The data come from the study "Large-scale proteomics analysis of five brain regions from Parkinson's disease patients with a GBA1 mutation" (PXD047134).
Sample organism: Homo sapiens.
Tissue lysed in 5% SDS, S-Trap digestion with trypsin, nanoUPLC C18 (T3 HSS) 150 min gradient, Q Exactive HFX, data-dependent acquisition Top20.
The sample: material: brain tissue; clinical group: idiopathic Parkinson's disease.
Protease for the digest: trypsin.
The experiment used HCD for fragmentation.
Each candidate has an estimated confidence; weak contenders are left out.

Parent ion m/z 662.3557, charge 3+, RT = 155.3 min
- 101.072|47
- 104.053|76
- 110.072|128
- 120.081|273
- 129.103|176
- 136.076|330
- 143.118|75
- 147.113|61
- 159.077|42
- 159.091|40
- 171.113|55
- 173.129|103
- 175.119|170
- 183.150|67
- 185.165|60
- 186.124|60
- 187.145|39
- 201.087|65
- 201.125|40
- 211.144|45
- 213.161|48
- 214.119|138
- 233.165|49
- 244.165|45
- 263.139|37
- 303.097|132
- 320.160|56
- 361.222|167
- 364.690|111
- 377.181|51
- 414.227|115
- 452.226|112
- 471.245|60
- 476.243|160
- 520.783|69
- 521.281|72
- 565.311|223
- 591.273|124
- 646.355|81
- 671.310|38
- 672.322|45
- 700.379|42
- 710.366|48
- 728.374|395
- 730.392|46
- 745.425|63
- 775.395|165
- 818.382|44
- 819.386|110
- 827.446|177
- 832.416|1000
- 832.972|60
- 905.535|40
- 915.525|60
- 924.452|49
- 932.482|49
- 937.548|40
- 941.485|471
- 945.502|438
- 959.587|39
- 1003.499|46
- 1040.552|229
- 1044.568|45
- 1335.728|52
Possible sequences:
  HSNLLYVNVIGLADDSVR (prob. 99%)
Modified residues: none
Formula: C87H141N25O28
Error: +3.8 ppm
Explained intensity: 71%
Bonds covered: 12 of 17
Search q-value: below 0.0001
Protein: Prolyl endopeptidase-like (PREPL, Q4J6C6)
Location: 365-382
Organism: Homo sapiens
Precursor neutral mass: 1984.045 Da
Assigned peaks:
832.416  y8
941.485  b8
945.502  y9
728.374  b6
136.076  immonium Y
1040.552  b9
565.311  b5
827.446  b7
175.119  y1
361.222  y3
775.395  y7
476.243  y4
214.119  int(VN)
110.072  immonium H
591.273  y5
414.227  b7++
452.226  b4
364.690  b6++
143.118  int(IG-CO)
521.281  b9++ M+1
520.783  b9++
471.245  b8++
185.165  int(VI-CO)
186.124  int(VN-CO)
171.113  int(IG)
377.181  int(YVN)
924.452  b8-NH3
710.366  b6-H2O
213.161  int(VI)
1044.568  y10
700.379  a6
263.139  int(YV)